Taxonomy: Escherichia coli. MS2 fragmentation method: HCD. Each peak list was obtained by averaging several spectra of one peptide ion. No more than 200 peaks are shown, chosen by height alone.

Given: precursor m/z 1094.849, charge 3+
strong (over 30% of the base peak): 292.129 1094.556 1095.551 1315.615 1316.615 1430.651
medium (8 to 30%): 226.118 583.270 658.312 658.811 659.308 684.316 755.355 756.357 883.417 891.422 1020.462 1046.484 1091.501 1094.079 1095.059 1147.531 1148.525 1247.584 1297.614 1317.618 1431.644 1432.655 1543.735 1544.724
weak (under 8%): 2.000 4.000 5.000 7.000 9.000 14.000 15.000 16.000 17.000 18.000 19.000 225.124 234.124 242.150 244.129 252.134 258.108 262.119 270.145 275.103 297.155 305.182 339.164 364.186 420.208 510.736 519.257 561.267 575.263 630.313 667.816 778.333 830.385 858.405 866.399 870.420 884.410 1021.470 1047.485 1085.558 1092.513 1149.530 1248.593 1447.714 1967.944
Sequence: NFKEGSDIEAGVSLYQ[+0.9840]IDPATYQATYDSAK
Match probability: 0.99
Mods: deamidation on Q16; Cleavages seen: 21 of 29; Order taken from the database: N1-F2, K3-E4, G5-D7, Y15-Q16, P19-A20, S28-K30
Peak labels:
GVS-H2O internal	226.118
a(2)	234.124
GVS internal	244.129
PAT-H2O internal	252.134
EAG internal	258.108
b(2)	262.119
PAT internal	270.145
YQ internal	292.129
y(3)	305.182
SLY internal	364.186
y(4)	420.208
b(9)++	510.736
b(4)	519.257
PATYQ internal	561.267
y(5)	583.270
y(12)++	658.312
b(13)-H2O++	658.811
b(13)-H2O++ M+1	659.308
b(13)++	667.816
y(6)	684.316
y(7)	755.355
y(7) M+1	756.357
b(7)	778.333
y(8)-NH3	866.399
b(16)++	870.420
y(8)	883.417
y(8) M+1	884.410
b(8)	891.422
b(9)	1020.462
b(9) M+1	1021.470
y(9)	1046.484
y(9) M+1	1047.485
b(10)	1091.501
b(10) M+1	1092.513
y(10)	1147.531
b(11)	1148.525
b(11) M+1	1149.530
b(12)	1247.584
b(12) M+1	1248.593
y(12)-H2O	1297.614
y(12)	1315.615
y(12) M+1	1316.615
y(12) M+2	1317.618
y(13)	1430.651
y(13) M+1	1431.644
y(13) M+2	1432.655
b(14)	1447.714
y(14)	1543.735
y(14) M+1	1544.724
b(18)	1967.944